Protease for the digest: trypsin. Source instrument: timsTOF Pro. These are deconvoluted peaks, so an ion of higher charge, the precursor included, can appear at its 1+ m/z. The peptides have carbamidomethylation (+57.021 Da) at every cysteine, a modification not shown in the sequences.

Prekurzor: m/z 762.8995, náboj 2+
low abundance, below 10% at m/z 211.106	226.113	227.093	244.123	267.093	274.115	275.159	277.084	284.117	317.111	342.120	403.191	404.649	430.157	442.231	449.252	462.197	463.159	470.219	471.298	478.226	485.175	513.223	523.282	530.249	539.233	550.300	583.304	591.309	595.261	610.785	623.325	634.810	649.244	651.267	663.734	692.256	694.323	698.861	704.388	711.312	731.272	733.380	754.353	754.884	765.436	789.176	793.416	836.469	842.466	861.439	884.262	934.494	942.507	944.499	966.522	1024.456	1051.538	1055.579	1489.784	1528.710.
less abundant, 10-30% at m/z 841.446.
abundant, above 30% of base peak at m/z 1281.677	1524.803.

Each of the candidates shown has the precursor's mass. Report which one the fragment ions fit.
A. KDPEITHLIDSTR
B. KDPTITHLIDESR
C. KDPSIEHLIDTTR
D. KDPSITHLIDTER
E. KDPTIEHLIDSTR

Answer: A
Ion matches (b and y): 11 for A, 4 for B, 2 for C, 3 for D and 8 for E.

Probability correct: 0.99
Peak identities:
ion	m/z
a4	442.231
b4	470.219
y4	478.226
b5	583.304
y5	591.309
y12(2+)	698.861
y6	704.388
y7	841.446
b8	934.494
y8	942.507
y9	1055.579
y11	1281.677
prec	1524.803